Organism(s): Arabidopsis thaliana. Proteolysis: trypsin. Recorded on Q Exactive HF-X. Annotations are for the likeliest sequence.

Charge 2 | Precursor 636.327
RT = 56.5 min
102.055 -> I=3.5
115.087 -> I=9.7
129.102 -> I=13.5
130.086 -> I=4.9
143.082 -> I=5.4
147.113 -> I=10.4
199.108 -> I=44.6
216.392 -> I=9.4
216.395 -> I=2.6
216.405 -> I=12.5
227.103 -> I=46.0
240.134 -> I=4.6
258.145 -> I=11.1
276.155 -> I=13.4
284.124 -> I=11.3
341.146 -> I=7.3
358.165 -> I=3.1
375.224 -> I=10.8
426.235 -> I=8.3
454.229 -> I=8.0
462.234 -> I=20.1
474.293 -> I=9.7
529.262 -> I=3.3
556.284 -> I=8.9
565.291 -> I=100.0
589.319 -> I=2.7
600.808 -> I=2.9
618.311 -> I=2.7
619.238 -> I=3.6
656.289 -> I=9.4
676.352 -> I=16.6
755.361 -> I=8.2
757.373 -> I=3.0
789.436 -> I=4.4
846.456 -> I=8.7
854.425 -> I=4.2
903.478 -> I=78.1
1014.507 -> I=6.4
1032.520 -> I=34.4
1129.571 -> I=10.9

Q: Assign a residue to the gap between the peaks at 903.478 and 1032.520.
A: The two peaks differ by 129.042; this matches glutamate (E), residue mass 129.043.

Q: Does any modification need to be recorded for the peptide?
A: No reportable modification.

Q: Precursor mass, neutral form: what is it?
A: 1270.639 Da, i.e. (m/z − 1.00728) × 2.

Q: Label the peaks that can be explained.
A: y1 +K 147.113, y2 +E 276.155, y3 +V 375.224, y4 +V 474.293, y5 +D 589.319, y6 +S 676.352, y7 +I 789.436, y8 +G 846.456, y9 +G 903.478, y10 +E 1032.520, y11 +P 1129.571, y11++ 565.291, y12++ +A 600.808, b2 +AA 143.082, b3 +P 240.134, y1-H2O 129.102, y1-NH3 130.086, y2-H2O 258.145, y10-H2O 1014.507, y11-H2O++ 556.284, a2 115.087, int PE-CO 199.108, int PE 227.103, int PEG 284.124, int PEGG 341.146, int PEGGI 454.229, Imm-E 102.055

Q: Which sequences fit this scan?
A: AAPEGGISDVVEK
ID confidence: almost certain, 99%

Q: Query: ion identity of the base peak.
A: The peak at m/z 565.291 is the ion y11++, which here means the last 11 residues (PEGGISDVVEK), charge 2+.

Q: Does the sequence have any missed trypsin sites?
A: Missed sites: 0.

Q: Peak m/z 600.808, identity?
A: The ion y12++ accounts for m/z 600.808: the last 12 residues (APEGGISDVVEK), charge 2+.